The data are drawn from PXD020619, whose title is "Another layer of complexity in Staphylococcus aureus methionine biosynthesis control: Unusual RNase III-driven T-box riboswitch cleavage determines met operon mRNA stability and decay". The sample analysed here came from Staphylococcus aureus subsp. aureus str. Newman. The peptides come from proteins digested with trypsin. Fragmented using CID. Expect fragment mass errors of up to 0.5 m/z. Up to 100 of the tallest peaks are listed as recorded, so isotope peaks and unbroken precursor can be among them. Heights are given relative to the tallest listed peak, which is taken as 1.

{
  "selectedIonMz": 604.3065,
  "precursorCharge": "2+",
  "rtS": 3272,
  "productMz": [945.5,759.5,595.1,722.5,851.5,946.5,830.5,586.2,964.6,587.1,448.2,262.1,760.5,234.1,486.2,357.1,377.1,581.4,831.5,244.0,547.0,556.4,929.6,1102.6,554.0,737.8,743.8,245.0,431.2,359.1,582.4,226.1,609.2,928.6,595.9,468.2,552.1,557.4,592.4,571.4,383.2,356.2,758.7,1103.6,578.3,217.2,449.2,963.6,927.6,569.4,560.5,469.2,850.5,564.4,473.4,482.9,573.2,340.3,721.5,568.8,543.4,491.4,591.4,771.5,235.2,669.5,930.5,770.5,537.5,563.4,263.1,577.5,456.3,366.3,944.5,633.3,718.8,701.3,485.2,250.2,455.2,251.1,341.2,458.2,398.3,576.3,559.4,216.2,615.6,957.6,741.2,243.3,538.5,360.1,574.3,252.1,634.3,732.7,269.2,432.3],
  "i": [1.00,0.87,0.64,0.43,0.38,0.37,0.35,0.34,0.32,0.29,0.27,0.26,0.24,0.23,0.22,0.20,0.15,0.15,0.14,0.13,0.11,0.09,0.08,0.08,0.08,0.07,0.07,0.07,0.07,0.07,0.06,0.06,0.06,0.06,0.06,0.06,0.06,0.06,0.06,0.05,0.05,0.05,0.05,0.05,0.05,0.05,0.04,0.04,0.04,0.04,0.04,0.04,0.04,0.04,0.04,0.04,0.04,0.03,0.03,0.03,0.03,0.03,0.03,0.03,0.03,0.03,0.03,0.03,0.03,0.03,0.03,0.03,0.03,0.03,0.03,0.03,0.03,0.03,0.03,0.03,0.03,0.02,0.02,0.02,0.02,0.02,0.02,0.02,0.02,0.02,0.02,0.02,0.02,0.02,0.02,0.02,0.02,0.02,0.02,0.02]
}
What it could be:
#1 NELELPENNK(+8.01) - 99%
Chemical formula: C44[13C]6H82N12[15N]2O20
Calculated monoisotopic mass: 1206.5972 Da
Precursor error: +1.0 ppm
Backbone bonds with an ion: 6 of 9
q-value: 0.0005
Species: Staphylococcus aureus
Precursor neutral mass: 1206.598 Da
Explained peaks:
216.2,a2
226.1,b2-H2O
244.0,b2
269.2,y2
357.1,b3
383.2,y3
458.2,a4
468.2,b4-H2O
486.2,b4
581.4,b5-H2O
591.4,y5-H2O
595.1,precursor-H2O++
609.2,y5
722.5,y6
851.5,y7
964.6,y8